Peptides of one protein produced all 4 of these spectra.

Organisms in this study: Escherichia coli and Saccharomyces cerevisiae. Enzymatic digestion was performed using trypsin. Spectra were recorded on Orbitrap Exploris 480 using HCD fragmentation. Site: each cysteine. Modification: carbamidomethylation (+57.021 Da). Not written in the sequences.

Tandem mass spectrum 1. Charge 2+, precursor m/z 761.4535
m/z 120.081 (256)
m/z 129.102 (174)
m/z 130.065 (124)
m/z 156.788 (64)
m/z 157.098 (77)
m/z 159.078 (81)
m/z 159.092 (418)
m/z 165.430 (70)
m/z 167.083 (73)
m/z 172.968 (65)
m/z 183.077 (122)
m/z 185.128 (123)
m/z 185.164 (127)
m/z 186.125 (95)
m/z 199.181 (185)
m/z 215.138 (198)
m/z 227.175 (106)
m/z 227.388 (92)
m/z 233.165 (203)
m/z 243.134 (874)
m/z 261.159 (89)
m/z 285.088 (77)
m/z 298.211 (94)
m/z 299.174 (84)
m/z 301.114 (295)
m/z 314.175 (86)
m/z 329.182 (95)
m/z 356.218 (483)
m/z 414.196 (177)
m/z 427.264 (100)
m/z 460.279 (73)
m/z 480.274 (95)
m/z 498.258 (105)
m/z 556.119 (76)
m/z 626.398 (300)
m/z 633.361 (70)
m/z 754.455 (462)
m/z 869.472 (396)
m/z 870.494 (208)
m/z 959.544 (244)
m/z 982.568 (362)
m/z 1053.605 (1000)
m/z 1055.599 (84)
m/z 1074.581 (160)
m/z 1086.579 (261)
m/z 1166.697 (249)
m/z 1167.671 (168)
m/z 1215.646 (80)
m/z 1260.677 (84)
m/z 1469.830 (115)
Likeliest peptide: LELIALDQPGLLAR, confident, 99%
Marked peaks:
m/z 120.081 (256) "?"
m/z 129.102 (174) "?"
m/z 130.065 (124) "?"
m/z 156.788 (64) "?"
m/z 157.098 (77) "?"
m/z 159.078 (81) "?"
m/z 159.092 (418) "?"
m/z 165.430 (70) "?"
m/z 167.083 (73) "?"
m/z 172.968 (65) "?"
m/z 183.077 (122) "?"
m/z 185.128 (123) "internal-IA"
m/z 185.164 (127) "?"
m/z 186.125 (95) "?"
m/z 199.181 (185) "internal-LI-CO"
m/z 215.138 (198) "a(2)"
m/z 227.175 (106) "internal-LI"
m/z 227.388 (92) "?"
m/z 233.165 (203) "?"
m/z 243.134 (874) "b(2)"
m/z 261.159 (89) "?"
m/z 285.088 (77) "?"
m/z 298.211 (94) "internal-LIA"
m/z 299.174 (84) "?"
m/z 301.114 (295) "?"
m/z 314.175 (86) "?"
m/z 329.182 (95) "?"
m/z 356.218 (483) "b(3)"
m/z 414.196 (177) "?"
m/z 427.264 (100) "?"
m/z 460.279 (73) "?"
m/z 480.274 (95) "?"
m/z 498.258 (105) "?"
m/z 556.119 (76) "?"
m/z 626.398 (300) "y(6)"
m/z 633.361 (70) "?"
m/z 754.455 (462) "y(7)"
m/z 869.472 (396) "?"
m/z 870.494 (208) "?"
m/z 959.544 (244) "?"
m/z 982.568 (362) "y(9)"
m/z 1053.605 (1000) "y(10)"
m/z 1055.599 (84) "?"
m/z 1074.581 (160) "?"
m/z 1086.579 (261) "?"
m/z 1166.697 (249) "y(11)"
m/z 1167.671 (168) "?"
m/z 1215.646 (80) "?"
m/z 1260.677 (84) "?"
m/z 1469.830 (115) "?"

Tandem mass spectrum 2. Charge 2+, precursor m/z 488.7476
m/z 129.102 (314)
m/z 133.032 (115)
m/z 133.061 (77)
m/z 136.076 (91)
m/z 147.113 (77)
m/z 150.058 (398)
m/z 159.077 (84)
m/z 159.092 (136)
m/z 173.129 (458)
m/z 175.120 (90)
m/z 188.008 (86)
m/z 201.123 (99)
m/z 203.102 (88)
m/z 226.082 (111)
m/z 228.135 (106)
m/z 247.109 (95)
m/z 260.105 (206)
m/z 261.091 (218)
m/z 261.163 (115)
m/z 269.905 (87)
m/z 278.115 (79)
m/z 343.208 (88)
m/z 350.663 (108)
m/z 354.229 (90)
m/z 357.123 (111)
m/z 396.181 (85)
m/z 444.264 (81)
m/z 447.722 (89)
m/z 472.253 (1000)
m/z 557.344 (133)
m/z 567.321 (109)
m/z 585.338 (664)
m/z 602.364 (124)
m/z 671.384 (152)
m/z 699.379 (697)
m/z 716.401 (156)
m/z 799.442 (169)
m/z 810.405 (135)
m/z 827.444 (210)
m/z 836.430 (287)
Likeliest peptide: RVSELNQM, confident, 99%
Marked peaks:
m/z 129.102 (314) "?"
m/z 133.032 (115) "?"
m/z 133.061 (77) "?"
m/z 136.076 (91) "?"
m/z 147.113 (77) "?"
m/z 150.058 (398) "y(1)"
m/z 159.077 (84) "?"
m/z 159.092 (136) "?"
m/z 173.129 (458) "?"
m/z 175.120 (90) "?"
m/z 188.008 (86) "?"
m/z 201.123 (99) "?"
m/z 203.102 (88) "?"
m/z 226.082 (111) "?"
m/z 228.135 (106) "internal-LN"
m/z 247.109 (95) "?"
m/z 260.105 (206) "y(2)-H2O"
m/z 261.091 (218) "y(2)-NH3"
m/z 261.163 (115) "?"
m/z 269.905 (87) "?"
m/z 278.115 (79) "y(2)"
m/z 343.208 (88) "b(3)"
m/z 350.663 (108) "?"
m/z 354.229 (90) "?"
m/z 357.123 (111) "?"
m/z 396.181 (85) "?"
m/z 444.264 (81) "?"
m/z 447.722 (89) "?"
m/z 472.253 (1000) "b(4)"
m/z 557.344 (133) "a(5)"
m/z 567.321 (109) "b(5)-H2O"
m/z 585.338 (664) "b(5)"
m/z 602.364 (124) "?"
m/z 671.384 (152) "a(6)"
m/z 699.379 (697) "b(6)"
m/z 716.401 (156) "?"
m/z 799.442 (169) "a(7)"
m/z 810.405 (135) "b(7)-NH3"
m/z 827.444 (210) "b(7)"
m/z 836.430 (287) "?"

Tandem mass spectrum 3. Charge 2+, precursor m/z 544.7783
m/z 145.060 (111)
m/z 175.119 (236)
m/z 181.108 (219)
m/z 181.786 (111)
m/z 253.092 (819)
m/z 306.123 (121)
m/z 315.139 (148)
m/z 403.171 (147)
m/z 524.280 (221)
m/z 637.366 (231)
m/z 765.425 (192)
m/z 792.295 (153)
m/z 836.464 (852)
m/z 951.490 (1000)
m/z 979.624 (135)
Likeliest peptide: HDAQIFTTR, confident, 99%
Marked peaks:
m/z 145.060 (111) "?"
m/z 175.119 (236) "y(1)"
m/z 181.108 (219) "?"
m/z 181.786 (111) "?"
m/z 253.092 (819) "b(2)"
m/z 306.123 (121) "b(3)-H2O"
m/z 315.139 (148) "?"
m/z 403.171 (147) "?"
m/z 524.280 (221) "y(4)"
m/z 637.366 (231) "y(5)"
m/z 765.425 (192) "y(6)"
m/z 792.295 (153) "?"
m/z 836.464 (852) "y(7)"
m/z 951.490 (1000) "y(8)"
m/z 979.624 (135) "?"

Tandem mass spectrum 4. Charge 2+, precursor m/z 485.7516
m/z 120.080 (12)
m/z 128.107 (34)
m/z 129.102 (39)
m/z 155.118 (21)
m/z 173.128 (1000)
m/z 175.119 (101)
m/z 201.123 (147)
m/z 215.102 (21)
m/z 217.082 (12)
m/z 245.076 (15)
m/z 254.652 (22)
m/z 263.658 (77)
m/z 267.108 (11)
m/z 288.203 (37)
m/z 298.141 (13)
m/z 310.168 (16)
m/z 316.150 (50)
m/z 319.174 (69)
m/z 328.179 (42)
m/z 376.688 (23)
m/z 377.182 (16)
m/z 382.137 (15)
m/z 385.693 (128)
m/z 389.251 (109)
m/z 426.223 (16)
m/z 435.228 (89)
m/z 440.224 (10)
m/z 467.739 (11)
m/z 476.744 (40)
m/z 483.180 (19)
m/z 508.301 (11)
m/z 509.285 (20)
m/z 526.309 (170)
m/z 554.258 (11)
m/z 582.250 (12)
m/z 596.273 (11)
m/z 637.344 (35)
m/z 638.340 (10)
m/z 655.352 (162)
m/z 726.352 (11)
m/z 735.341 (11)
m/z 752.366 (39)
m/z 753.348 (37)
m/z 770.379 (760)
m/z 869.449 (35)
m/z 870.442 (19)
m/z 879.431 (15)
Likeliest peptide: TVDEHTIR, confident, 99%
Marked peaks:
m/z 120.080 (12) "?"
m/z 128.107 (34) "?"
m/z 129.102 (39) "?"
m/z 155.118 (21) "?"
m/z 173.128 (1000) "a(2)"
m/z 175.119 (101) "y(1)"
m/z 201.123 (147) "b(2)"
m/z 215.102 (21) "internal-VD"
m/z 217.082 (12) "internal-DE-CO"
m/z 245.076 (15) "internal-DE"
m/z 254.652 (22) "y(4)-H2O^2+"
m/z 263.658 (77) "y(4)^2+"
m/z 267.108 (11) "internal-EH"
m/z 288.203 (37) "y(2)"
m/z 298.141 (13) "b(3)-H2O"
m/z 310.168 (16) "?"
m/z 316.150 (50) "b(3)"
m/z 319.174 (69) "y(5)-H2O^2+"
m/z 328.179 (42) "y(5)^2+"
m/z 376.688 (23) "y(6)-H2O^2+"
m/z 377.182 (16) "y(6)-NH3^2+"
m/z 382.137 (15) "internal-DEH"
m/z 385.693 (128) "y(6)^2+"
m/z 389.251 (109) "y(3)"
m/z 426.223 (16) "y(7)-H2O^2+"
m/z 435.228 (89) "y(7)^2+"
m/z 440.224 (10) "?"
m/z 467.739 (11) "?"
m/z 476.744 (40) "prec-H2O^2+"
m/z 483.180 (19) "internal-DEHT"
m/z 508.301 (11) "y(4)-H2O"
m/z 509.285 (20) "y(4)-NH3"
m/z 526.309 (170) "y(4)"
m/z 554.258 (11) "a(5)"
m/z 582.250 (12) "b(5)"
m/z 596.273 (11) "?"
m/z 637.344 (35) "y(5)-H2O"
m/z 638.340 (10) "?"
m/z 655.352 (162) "y(5)"
m/z 726.352 (11) "?"
m/z 735.341 (11) "?"
m/z 752.366 (39) "y(6)-H2O"
m/z 753.348 (37) "y(6)-NH3"
m/z 770.379 (760) "y(6)"
m/z 869.449 (35) "y(7)"
m/z 870.442 (19) "?"
m/z 879.431 (15) "?"

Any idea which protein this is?
Bifunctional uridylyltransferase/uridylyl-removing enzyme (glnD, Q8X8Y6, Escherichia coli).

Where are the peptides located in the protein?
RVSELNQM (322-329), TVDEHTIR (467-474), HDAQIFTTR (736-744), LELIALDQPGLLAR (817-830).

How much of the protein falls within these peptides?
4% of the protein: 39 of 890 residues.